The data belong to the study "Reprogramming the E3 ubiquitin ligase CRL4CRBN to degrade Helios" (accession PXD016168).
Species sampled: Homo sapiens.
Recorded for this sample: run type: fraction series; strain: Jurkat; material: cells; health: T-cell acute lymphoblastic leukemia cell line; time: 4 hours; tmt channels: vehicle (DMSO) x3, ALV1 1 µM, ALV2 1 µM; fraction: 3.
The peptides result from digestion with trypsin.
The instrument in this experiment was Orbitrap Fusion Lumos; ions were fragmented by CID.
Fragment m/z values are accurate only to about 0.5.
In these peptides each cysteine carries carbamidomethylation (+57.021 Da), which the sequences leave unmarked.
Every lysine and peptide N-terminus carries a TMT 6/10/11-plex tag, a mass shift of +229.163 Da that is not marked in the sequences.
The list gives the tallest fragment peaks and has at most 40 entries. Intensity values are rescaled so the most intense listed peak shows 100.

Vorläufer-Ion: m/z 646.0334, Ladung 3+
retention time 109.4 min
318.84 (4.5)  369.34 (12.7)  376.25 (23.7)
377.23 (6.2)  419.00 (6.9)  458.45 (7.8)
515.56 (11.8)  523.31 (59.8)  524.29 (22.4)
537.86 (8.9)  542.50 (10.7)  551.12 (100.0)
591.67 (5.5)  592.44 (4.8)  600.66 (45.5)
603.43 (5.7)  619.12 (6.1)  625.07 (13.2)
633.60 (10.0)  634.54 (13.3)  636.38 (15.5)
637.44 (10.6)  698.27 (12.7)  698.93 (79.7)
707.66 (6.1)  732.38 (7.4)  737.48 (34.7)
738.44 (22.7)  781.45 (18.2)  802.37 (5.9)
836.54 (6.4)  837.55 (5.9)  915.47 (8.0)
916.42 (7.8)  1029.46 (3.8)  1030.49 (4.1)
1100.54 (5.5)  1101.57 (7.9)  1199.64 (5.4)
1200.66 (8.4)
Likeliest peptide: ELSENINAVTLM(+15.99)K
Match confidence: 0.99
Modified residues: oxidation on M12 | Monoisotopic mass: 1935.0753 Da | Intensity explained: 62% | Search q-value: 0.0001 | Taxon: Homo sapiens | Observed mass: 1935.078 Da
Annotated peaks: 318.84 is y3²⁺, 369.34 is y4²⁺, 376.25 is y1, 377.23 is y1 isotope, 419.00 is y5²⁺, 458.45 is b6²⁺, 515.56 is b7²⁺, 523.31 is y2, 524.29 is y2 isotope, 551.12 is b8²⁺, 600.66 is b9²⁺, 625.07 is y9²⁺, 636.38 is y3, 707.66 is b11²⁺, 737.48 is y4, 802.37 is b5, 836.54 is y5, 915.47 is b6, 1029.46 is b7, 1100.54 is b8, 1199.64 is b9